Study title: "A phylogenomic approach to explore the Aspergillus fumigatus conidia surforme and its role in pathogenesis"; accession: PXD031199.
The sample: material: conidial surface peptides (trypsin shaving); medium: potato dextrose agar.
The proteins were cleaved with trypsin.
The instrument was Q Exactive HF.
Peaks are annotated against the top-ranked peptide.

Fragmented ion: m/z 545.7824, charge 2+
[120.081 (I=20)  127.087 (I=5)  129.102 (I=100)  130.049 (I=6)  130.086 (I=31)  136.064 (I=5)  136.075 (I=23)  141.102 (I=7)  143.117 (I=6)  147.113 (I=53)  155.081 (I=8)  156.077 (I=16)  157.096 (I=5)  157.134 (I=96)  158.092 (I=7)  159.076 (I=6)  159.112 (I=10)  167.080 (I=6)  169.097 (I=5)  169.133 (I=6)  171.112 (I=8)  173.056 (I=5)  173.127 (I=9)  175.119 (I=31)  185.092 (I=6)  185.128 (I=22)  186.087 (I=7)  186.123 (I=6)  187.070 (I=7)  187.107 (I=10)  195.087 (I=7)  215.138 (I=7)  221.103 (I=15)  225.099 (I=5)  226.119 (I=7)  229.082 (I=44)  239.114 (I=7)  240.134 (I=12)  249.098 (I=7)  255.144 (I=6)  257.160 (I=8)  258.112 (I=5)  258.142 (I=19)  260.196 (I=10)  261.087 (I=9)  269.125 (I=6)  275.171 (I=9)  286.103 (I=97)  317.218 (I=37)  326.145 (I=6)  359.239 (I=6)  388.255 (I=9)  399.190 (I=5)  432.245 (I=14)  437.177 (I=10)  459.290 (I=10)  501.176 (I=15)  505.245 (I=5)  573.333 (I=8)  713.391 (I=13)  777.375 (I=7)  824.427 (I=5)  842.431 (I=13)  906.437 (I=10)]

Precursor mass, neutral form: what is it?
1089.550 Da, from (m/z − 1.00728) × 2.

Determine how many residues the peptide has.
10 residues.

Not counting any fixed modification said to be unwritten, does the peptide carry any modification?
Yes, it has oxidation on M5.

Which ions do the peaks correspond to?
m/z 147.113: y1 +K
m/z 275.171: y2 +Q
m/z 388.255: y3 +L
m/z 459.290: y4 +A
m/z 573.333: y5 +N
m/z 906.437: y8 +EGM(+15.99)
m/z 185.128: b2 +AI
m/z 129.102: y1-H2O
m/z 130.086: y1-NH3
m/z 257.160: y2-H2O
m/z 258.142: y2-NH3
m/z 713.391: y7-CH4SO
m/z 842.431: y8-CH4SO
m/z 157.134: a2

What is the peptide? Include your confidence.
{"AIEGM(+15.99)NALQK": "almost certain, 99%"}

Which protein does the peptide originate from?
Hydrophobic surface binding protein A-domain-containing protein (ALT_0314, A0AAN6BRX2, Aspergillus lentulus), residues 28 to 37.

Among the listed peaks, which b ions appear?
b2.